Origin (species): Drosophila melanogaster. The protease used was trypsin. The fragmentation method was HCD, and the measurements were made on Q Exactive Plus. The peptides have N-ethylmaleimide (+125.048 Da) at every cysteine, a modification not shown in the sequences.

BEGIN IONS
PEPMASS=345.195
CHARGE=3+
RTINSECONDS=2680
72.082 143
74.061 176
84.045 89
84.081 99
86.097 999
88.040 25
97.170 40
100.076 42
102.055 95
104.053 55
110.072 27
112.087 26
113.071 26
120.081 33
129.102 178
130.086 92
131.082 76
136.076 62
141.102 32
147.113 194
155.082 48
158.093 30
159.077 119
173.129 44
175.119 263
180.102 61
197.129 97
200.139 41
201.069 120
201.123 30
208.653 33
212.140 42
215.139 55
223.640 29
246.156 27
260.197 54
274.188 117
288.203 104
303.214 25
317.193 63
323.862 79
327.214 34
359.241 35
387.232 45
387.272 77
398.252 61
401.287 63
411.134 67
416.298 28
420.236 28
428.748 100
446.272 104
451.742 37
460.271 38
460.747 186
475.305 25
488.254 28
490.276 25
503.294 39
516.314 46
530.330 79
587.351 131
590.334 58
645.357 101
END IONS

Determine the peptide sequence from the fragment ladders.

The precursor is at m/z 345.195, its charge is 3+, and its neutral mass is 1032.563 Da.

y ladder, read from the C-terminal end, beginning with water plus a proton (19.018):
y1 175.119: +156.101 = R
y2 274.188: +99.069 = V
y3 387.272: +113.084 = L/I
y4 516.314: +129.042 = E
y5 645.357: +129.043 = E
Subtract the last y ion from the whole peptide (MH+): 388.21 = unidentified residues

These steps get as far as (388.21 Da)EELVR, leaving the gaps open. Each L may be isoleucine.

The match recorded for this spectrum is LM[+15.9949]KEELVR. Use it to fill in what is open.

388.21: LM[+15.9949]K, 388.214 by calculation
Whole peptide: calculated 1032.564 Da, measured 1032.563.

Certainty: confident
Marked peaks: 72.082 [imm V], 84.045 [imm E-H2O], 84.081 [imm K-NH3], 86.097 [imm L/I], 102.055 [imm E], 104.053 [imm M], 112.087 [imm R-NH3], 158.093 [y1-NH3], 175.119 [y1], 197.129 [b2-CH4SO], 274.188 [y2], 323.862 [parent-CH4SO^3], 387.232 [y6^2], 387.272 [y3], 428.748 [y7-CH4SO^2], 451.742 [y7-H2O^2], 460.747 [y7^2], 516.314 [y4], 645.357 [y5]